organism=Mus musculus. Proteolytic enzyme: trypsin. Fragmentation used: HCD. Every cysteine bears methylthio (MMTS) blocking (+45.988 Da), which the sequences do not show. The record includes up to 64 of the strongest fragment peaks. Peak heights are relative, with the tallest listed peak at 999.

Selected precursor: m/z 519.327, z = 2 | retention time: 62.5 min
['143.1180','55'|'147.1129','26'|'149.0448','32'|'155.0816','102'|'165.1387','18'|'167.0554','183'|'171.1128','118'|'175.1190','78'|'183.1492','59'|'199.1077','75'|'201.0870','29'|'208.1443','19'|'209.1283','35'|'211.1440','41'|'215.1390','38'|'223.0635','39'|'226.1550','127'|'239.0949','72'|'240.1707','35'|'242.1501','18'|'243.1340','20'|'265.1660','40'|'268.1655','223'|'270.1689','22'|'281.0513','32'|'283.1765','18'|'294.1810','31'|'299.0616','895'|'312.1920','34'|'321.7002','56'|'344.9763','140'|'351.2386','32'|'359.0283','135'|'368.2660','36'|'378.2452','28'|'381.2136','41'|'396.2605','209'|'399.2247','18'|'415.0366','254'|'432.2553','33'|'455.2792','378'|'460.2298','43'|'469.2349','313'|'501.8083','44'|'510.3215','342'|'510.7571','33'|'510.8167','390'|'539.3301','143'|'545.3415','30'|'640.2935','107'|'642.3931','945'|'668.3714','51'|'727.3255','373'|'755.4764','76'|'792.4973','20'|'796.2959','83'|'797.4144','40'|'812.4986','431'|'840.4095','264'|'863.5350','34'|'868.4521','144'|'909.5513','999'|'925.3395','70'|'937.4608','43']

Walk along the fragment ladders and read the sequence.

Precursor at m/z 519.327 and 2+, hence neutral mass 1036.639 Da.

y ladder (C-terminus first), start = water + proton (19.018):
y1 175.1190: +156.1012 = R
y ion 432.2553: +257.1363 = maybe A + W, or E + K, or R + T; order not shown
y ion 545.3415: +113.0862 = L/I
y ion 642.3931: +97.0516 = P
y ion 755.4764: +113.0833 = L/I
y ion 812.4986: +57.0222 = G
y ion 909.5513: +97.0527 = P
Beyond the last y ion, up to the whole peptide (MH+): 128.10 = K

b-ion series, N-terminus onward, starting at 1.007 (a proton):
b2 226.1550: +225.1477 = maybe K + P; order not shown
b3 283.1765: +57.0215 = G
b4 396.2605: +113.0840 = L/I
b ion 792.4973: +396.2368 = an unresolved gap
b ion 863.5350: +71.0377 = A
Last b ion to whole peptide (MH+, less water): 156.10 = R

The complement of y 432.2553 lies 186.10 from b 792.4973: maybe W, or S + V; order not shown

That gives KPGLPL{186.10}AR; these steps do not settle the rest. L = Leu or Ile.

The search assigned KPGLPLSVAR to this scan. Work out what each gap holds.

The gap of 186.10 is SV, calculated 186.100.
Its calculated mass is 1036.639 Da, and the precursor gives 1036.639.

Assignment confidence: 0.99
Identified fragments:
y9	909.5513
y6	642.3931
y8	812.4986
parent-17^2+	510.8167
y9^2+	455.2792
parent-18^2+	510.3215
internal PGL	268.1655
b4	396.2605
b2	226.1550
internal GL	171.1128
internal PG	155.0816
y1	175.1190
y7	755.4764
internal LP-28	183.1492
y6^2+	321.7002
internal GL-28	143.1180
internal LP	211.1440
b3-18	265.1660
a4	368.2660
b2-17	209.1283
b9	863.5350
y4	432.2553
y5	545.3415
y7^2+	378.2452
b8	792.4973
b2-18	208.1443
b3	283.1765